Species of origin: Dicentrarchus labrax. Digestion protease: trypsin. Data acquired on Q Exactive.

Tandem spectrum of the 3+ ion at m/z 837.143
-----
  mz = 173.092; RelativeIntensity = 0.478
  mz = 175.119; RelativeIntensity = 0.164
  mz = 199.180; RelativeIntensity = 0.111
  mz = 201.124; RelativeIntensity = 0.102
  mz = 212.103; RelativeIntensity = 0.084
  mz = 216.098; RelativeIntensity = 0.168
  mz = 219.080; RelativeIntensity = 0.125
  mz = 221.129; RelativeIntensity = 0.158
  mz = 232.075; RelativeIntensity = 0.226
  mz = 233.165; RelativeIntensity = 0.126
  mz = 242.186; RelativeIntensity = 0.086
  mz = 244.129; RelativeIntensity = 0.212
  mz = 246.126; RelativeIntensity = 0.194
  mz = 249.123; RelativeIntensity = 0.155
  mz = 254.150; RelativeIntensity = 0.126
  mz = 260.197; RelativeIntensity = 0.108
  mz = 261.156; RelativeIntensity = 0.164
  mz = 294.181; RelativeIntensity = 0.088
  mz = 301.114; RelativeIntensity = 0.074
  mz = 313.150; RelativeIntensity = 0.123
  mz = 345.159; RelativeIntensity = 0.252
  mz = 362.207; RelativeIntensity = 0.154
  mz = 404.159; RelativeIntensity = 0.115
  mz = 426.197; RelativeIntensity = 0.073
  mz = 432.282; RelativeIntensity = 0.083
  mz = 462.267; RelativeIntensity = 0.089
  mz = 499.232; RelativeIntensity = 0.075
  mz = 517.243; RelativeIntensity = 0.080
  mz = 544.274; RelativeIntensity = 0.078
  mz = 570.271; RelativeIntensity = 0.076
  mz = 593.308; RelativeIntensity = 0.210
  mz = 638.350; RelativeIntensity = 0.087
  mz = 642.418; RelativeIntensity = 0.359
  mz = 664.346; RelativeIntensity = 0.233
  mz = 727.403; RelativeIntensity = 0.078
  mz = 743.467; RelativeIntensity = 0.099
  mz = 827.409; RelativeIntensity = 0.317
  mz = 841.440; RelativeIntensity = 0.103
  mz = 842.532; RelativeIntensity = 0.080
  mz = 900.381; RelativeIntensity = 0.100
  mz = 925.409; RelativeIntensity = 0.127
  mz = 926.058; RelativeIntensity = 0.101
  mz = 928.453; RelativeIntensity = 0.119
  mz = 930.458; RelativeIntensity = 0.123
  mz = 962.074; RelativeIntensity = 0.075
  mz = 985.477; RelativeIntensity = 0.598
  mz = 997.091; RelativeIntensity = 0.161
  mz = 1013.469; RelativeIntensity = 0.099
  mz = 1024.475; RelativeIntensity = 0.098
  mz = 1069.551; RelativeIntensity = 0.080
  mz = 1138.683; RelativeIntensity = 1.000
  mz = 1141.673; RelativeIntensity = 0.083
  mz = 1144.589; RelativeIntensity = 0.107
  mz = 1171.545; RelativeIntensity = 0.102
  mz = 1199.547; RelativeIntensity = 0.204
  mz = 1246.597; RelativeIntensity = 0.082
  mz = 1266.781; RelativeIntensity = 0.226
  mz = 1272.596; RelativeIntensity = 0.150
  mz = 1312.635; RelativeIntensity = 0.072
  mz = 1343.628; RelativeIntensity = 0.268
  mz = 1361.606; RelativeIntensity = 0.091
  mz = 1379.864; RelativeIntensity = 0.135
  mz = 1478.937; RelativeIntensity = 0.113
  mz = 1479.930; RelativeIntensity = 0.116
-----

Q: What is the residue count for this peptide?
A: The peptide has 25 residues.

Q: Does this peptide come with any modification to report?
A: Yes. Present: carbamidomethylation on C4 and deamidation on N9.

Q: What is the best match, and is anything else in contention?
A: TAAC[Carbamidomethyl]LAAGN[Deamidated]TVVLKPAQVTPLTALK
Estimated confidence: probable, 95%

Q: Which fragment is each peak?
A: b2 173.092 | y2-H2O 242.186 | b3 244.129 | y2 260.197 | int AC[Carbamidomethyl]L 345.159 | b4 404.159 | y4 432.282 | b5-H2O 499.232 | b5 517.243 | b6-H2O 570.271 | y6 642.418 | y7 743.467 | y8 842.532 | y18^2+ 926.058 | y20^2+ 997.091 | b11-H2O 1013.469 | y11 1138.683 | y12 1266.781 | y13 1379.864 | y14 1478.937 | y14 isotope 1479.930

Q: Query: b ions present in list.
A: b2, b3, b4 and b5.